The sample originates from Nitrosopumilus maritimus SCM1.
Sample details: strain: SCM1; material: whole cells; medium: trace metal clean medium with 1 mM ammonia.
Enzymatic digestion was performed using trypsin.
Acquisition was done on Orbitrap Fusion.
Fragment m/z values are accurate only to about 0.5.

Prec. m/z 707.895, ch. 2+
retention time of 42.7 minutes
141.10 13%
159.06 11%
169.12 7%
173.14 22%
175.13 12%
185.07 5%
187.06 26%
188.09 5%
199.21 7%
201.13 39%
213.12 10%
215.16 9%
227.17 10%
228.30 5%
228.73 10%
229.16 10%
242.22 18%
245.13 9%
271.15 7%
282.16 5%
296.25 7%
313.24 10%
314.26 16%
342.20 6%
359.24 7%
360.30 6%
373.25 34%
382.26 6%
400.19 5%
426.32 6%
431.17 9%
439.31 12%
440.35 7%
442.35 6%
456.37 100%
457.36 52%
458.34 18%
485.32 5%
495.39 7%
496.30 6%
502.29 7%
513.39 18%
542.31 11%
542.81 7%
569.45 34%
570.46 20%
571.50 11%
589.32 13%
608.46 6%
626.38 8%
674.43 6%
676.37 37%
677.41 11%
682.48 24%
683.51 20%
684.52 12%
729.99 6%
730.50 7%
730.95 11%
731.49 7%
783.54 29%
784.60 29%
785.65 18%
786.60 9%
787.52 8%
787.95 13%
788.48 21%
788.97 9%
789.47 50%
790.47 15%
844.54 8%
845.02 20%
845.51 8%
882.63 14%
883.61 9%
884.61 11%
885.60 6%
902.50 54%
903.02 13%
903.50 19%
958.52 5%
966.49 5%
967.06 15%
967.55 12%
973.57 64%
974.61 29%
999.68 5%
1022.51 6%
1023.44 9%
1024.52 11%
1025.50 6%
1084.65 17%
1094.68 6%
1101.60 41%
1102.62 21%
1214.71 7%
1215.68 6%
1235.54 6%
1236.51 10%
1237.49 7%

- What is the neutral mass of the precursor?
  Using (m/z − 1.00728) × 2, the mass is 1413.775 Da.

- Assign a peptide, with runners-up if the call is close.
  SLIQAILSSEPEK
Assignment confidence: 99%

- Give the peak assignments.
  173.14,a2
201.13,b2
296.25,b3-18
314.26,b3
373.25,y3
442.35,b4
495.39,b5-18
502.29,y4
513.39,b5
589.32,y5
608.46,b6-18
626.38,b6
676.37,y6
677.41,y6 M+1
789.47,y7
790.47,y7 M+1
902.50,y8
973.57,y9
974.61,y9 M+1
1024.52,b10-18
1101.60,y10
1102.62,y10 M+1
1214.71,y11
1215.68,y11 M+1

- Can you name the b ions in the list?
  b2, b3, b4, b5 and b6.